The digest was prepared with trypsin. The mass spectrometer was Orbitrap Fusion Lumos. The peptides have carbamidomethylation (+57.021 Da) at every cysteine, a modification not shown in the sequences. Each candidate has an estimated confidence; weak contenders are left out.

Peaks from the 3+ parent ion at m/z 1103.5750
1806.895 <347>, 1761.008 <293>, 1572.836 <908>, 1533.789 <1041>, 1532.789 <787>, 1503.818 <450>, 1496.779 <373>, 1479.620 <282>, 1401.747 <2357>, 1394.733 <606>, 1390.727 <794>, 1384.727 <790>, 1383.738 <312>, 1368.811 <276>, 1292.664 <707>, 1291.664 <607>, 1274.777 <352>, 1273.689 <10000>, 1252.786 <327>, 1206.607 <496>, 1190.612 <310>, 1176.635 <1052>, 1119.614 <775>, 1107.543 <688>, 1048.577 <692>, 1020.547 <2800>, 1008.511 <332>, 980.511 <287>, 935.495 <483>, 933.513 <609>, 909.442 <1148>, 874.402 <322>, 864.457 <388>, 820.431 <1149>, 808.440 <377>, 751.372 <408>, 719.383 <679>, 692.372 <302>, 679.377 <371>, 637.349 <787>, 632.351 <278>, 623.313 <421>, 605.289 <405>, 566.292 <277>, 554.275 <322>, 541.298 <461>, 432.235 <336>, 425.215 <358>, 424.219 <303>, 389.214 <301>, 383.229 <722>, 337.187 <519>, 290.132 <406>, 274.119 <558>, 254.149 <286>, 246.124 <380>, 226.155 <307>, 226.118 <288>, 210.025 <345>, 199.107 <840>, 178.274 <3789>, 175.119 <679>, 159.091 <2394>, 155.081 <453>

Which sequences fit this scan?
ALPTPQAQQLQDVLSWMQPGVSITSSLAWR - very strong

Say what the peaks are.
  175.119 y_1
  432.235 y_3
  632.351 y_5
  719.383 y_6
  820.431 y_7
  933.513 y_8
  1020.547 y_9
  1119.614 y_10
  1273.689 y_12
  637.349 y_12++
  1401.747 y_13
  1532.789 y_14
  383.229 b_4
  679.377 b_7
  935.495 b_9
  1048.577 b_10
  1176.635 b_11
  1291.664 b_12
  1390.727 b_13
  1503.818 b_14
  1383.738 y_13-H2O
  1384.727 y_13-NH3
  692.372 y_13-H2O++
  1572.836 b_15-H2O
  155.081 int PG
  199.107 int PT
  226.118 int PQ
  246.124 int SW-CO
  254.149 int PGV
  274.119 int SW
  424.219 int PTPQ
  425.215 int PQAQ
  623.313 int PTPQAQ
  159.091 imm. W
  1292.664 b_12 M+1
  1533.789 y_14 M+1

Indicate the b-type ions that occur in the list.
b4, b7, b9, b10, b11, b12, b13 and b14.

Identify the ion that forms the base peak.
m/z 1273.689: y_12, the last 12 residues (PGVSITSSLAWR), charge 1+.

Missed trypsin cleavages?
No.

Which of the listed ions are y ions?
y1, y3, y5, y6, y7, y8, y9, y10, y12, y13 and y14.